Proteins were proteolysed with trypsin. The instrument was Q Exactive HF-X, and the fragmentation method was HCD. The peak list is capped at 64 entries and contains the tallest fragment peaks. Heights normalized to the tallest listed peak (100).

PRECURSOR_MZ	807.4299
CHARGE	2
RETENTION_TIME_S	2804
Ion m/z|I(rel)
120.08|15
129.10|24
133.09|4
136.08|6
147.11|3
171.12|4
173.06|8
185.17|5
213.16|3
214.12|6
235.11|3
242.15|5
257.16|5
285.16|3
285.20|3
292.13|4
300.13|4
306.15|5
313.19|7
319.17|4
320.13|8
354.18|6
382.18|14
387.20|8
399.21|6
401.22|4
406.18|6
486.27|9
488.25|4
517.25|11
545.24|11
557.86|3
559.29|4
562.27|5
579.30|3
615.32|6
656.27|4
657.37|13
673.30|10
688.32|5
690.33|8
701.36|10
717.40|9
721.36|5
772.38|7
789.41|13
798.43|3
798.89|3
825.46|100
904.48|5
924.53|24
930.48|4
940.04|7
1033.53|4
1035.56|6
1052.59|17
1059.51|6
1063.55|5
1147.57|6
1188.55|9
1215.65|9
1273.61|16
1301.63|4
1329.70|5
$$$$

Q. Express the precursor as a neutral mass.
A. Computed: 1612.845 Da. Method: (m/z − 1.00728) × 2.

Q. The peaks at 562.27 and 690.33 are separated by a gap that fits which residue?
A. A difference of 128.06 is observed; it matches glutamine (Q), residue mass 128.06.

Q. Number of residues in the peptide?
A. The peptide has 15 residues.

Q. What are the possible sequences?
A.
1. VGGANYQVPIEVRPD | 99%

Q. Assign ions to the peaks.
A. 129.10 (a2+), 136.08 (immonium Y), 214.12 (b3+), 257.16 (a4+), 285.16 (b4+), 292.13 (int(YQ)), 300.13 (int(GGAN)), 382.18 (b5-NH3+), 387.20 (y3+), 399.21 (b5+), 406.18 (int(NYQ)), 486.27 (y4+), 545.24 (b6-NH3+), 562.27 (b6+), 615.32 (y5+), 673.30 (b7-NH3+), 690.33 (b7+), 772.38 (b8-NH3+), 789.41 (b8+), 798.43 (p-H2O++), 825.46 (y7+), 924.53 (y8+), 1035.56 (y9-NH3+), 1052.59 (y9+), 1215.65 (y10+), 1329.70 (y11+)

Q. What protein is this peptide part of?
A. Small ribosomal subunit protein uS7 (rpsG, A0A1D2LJ94, Brochothrix thermosphacta), residues 80 to 94.

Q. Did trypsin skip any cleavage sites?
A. Count: 0.

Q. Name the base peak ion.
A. The ion observed at m/z 825.46 is y7+. It represents the last 7 residues (PIEVRPD), charge 1+.

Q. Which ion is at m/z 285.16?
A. Assignment for m/z 285.16: b4+, i.e. the first 4 residues (VGGA), charge 1+.